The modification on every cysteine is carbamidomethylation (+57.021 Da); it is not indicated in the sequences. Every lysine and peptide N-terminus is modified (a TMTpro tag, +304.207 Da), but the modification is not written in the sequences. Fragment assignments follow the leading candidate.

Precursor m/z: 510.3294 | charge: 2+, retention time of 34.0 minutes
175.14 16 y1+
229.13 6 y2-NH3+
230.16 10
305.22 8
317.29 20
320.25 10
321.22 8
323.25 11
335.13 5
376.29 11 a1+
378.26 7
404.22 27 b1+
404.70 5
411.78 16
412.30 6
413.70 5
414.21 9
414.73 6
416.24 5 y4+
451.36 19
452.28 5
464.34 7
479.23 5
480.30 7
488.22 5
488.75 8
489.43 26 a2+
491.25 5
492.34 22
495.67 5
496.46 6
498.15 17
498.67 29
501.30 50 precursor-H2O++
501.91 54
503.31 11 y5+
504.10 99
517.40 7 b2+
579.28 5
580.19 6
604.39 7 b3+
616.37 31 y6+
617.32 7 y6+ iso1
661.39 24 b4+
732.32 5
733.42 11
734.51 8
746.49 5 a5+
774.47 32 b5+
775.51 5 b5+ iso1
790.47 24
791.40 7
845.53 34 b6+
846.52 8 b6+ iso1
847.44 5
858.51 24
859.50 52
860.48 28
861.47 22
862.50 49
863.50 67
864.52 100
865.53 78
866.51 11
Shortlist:
  VISGIAR - 98%
Calculated mass: 1018.6460 Da; Precursor error: -1.7 ppm; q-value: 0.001

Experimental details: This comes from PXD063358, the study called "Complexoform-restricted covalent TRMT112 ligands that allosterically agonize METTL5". Sample organism: Homo sapiens. Chemical proteomic (activity-based protein profiling) study of bicyclopyrrolidine acrylamide stereoprobes to find proteins they engage stereoselectively in human cancer cells, leading to a TRMT112 ligand that acts only in the METTL5 complex. These runs are fractions of one TMT multiplex from protein-directed ABPP in Ramos cells pretreated with non-alkyne competitors or DMSO and then with stereomatched alkyne probes. Protease used: trypsin. The spectra were recorded with CID fragmentation. Fragment tolerance: 0.5 m/z.